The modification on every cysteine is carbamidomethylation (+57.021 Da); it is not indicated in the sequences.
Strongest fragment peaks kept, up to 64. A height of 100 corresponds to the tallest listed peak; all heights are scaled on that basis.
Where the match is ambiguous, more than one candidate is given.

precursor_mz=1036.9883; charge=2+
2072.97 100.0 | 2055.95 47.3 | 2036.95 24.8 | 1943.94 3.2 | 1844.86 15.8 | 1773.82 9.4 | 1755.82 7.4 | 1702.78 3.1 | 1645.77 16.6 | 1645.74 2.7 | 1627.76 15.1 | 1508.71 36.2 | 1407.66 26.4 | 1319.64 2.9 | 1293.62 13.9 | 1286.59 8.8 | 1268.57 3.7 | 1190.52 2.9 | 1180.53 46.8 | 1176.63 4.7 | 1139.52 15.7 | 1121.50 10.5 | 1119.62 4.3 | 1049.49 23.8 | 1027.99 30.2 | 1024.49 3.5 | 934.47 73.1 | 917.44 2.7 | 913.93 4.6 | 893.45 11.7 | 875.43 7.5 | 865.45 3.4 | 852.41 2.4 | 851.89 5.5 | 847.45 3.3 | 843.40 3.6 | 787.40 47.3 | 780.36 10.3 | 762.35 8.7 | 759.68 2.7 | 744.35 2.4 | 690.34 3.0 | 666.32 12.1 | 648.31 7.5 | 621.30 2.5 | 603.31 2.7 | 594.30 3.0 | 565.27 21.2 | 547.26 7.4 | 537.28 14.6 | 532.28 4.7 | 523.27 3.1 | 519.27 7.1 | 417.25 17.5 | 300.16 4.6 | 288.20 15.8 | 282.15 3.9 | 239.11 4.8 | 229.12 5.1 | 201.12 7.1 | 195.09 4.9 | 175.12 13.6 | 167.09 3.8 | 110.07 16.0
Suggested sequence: EVAAGHTNIMDFPSADEIR (prob. 0.99)
Mods: none; Calculated mass: 2071.9633 Da; Intensity explained: 86%; Backbone bonds with an ion: 18 of 18; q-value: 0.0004; Order not shown by the fragments: none
Assigned peaks: Imm-H 110.07, int GH-CO 167.09, y1 175.12, int GH 195.09, a2 201.12, b2 229.12, int HT 239.11, b3-H2O 282.15, y2 288.20, b3 300.16, y3 417.25, y4 532.28, a6 537.28, b6-H2O 547.26, b6 565.27, y5 603.31, b7-H2O 648.31, b7 666.32, y6 690.34, b8-H2O 762.35, b8 780.36, y7 787.40, y15++ 851.89, a9 865.45, b9-H2O 875.43, b9 893.45, y17-H2O++ 913.93, y8-NH3 917.44, y8 934.47, b10 1024.49, precursor-H2O++ 1027.99, y9 1049.49, b11-H2O 1121.50, b11 1139.52, y10 1180.53, b12-H2O 1268.57, b12 1286.59, y11 1293.62, y12 1407.66, y13 1508.71, y14-H2O 1627.76, y14 1645.77, y15 1702.78, y16-H2O 1755.82, y16 1773.82, y17 1844.86, y18 1943.94, precursor 2072.97

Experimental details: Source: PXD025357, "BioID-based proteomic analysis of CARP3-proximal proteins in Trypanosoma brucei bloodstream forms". Taxonomy: Trypanosoma brucei. Proteins were subjected to digestion with trypsin. Mass spectrometer: Q Exactive. Note that fragments of known charge are reported as if singly charged.